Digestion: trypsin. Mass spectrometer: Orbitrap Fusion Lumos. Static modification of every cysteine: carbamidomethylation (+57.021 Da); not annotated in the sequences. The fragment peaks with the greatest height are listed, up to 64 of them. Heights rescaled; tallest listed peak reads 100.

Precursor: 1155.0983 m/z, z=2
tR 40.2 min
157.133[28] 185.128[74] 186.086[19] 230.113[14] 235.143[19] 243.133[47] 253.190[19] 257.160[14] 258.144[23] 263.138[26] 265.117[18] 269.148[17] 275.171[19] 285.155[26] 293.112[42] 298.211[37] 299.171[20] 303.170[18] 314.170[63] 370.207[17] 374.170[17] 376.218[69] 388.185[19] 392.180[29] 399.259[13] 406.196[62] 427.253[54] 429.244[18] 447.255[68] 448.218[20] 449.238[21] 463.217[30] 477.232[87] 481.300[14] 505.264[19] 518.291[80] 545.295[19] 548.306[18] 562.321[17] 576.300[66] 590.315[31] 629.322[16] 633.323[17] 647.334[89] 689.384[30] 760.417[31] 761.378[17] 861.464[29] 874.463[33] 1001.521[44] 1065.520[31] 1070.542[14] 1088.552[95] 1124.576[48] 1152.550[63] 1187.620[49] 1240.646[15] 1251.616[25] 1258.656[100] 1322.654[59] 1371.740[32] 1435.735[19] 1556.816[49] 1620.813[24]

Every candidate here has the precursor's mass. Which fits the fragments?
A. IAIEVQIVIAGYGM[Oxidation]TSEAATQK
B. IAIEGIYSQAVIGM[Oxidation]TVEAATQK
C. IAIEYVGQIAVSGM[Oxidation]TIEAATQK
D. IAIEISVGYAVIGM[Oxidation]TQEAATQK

Answer: C

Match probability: 0.99
Annotated peaks:
m/z 157.133: a2
m/z 185.128: b2
m/z 186.086: int GQ
m/z 230.113: int TQ
m/z 235.143: int YV-CO
m/z 243.133: int IE
m/z 257.160: y2-H2O
m/z 258.144: y2-NH3
m/z 263.138: int YV
m/z 265.117: int EY-CO
m/z 275.171: y2
m/z 285.155: int VGQ
m/z 293.112: int EY
m/z 298.211: b3
m/z 299.171: int GQI
m/z 314.170: int AIE
m/z 370.207: int GQIA
m/z 374.170: int EYV-H2O
m/z 376.218: y3
m/z 388.185: int IEY-H2O
m/z 392.180: int EYV
m/z 399.259: a4
m/z 406.196: int IEY
m/z 427.253: b4
m/z 429.244: y4-H2O
m/z 447.255: y4
m/z 448.218: int YVGQ
m/z 477.232: int AIEY
m/z 505.264: int IEYV
m/z 518.291: y5
m/z 562.321: a5
m/z 590.315: b5
m/z 629.322: y6-H2O
m/z 647.334: y6
m/z 689.384: b6
m/z 760.417: y7
m/z 861.464: y8
m/z 874.463: b8
m/z 1001.521: y10-CH4SO
m/z 1065.520: y10
m/z 1088.552: y11-CH4SO
m/z 1152.550: y11
m/z 1187.620: y12-CH4SO
m/z 1251.616: y12
m/z 1258.656: y13-CH4SO
m/z 1322.654: y13
m/z 1371.740: y14-CH4SO
m/z 1435.735: y14
m/z 1556.816: y16-CH4SO
m/z 1620.813: y16